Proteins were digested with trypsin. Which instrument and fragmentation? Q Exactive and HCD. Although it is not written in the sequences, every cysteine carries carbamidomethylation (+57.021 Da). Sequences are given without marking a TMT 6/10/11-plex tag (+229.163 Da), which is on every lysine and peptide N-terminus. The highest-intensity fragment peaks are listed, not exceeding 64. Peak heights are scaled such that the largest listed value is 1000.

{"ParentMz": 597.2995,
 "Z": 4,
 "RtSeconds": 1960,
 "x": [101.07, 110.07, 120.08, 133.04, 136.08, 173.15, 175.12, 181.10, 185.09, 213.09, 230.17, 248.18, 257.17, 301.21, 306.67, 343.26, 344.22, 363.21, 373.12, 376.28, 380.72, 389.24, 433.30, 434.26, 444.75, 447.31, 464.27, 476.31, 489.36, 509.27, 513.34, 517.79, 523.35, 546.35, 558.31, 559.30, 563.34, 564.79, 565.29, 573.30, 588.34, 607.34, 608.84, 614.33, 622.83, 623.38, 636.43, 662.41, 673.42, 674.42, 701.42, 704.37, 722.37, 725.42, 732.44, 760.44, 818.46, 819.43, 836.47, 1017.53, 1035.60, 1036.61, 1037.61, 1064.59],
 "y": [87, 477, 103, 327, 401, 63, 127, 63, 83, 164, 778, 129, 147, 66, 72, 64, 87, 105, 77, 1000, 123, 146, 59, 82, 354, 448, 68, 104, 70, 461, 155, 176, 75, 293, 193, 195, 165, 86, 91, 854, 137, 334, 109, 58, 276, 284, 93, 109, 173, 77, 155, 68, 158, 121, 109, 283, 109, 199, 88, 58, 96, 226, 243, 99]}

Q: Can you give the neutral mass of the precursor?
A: 2385.169 Da = 4 × (m/z − 1.00728).

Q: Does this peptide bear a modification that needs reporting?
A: No modifications to list.

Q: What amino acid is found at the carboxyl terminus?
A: Residue: lysine (K).

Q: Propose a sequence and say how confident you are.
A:
1. FVFHQEQVYCPDCAK, firm, 99%

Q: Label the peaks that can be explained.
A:
m/z 101.07: immonium Q
m/z 110.07: immonium H
m/z 120.08: immonium F
m/z 133.04: immonium C(cam)
m/z 136.08: immonium Y
m/z 185.09: internal-PD-CO
m/z 213.09: internal-PD
m/z 230.17: tag ion
m/z 373.12: internal-CPD
m/z 376.28: y1
m/z 380.72: b4 2+
m/z 444.75: b5 2+
m/z 447.31: y2
m/z 476.31: b2
m/z 509.27: b6 2+
m/z 564.79: b7-NH3 2+
m/z 565.29: b7-NH3 2+ isotope
m/z 573.30: b7 2+
m/z 607.34: y3
m/z 622.83: b8 2+
m/z 623.38: b3
m/z 704.37: b9 2+
m/z 722.37: y4
m/z 732.44: a4
m/z 760.44: b4
m/z 819.43: y5
m/z 1017.53: b6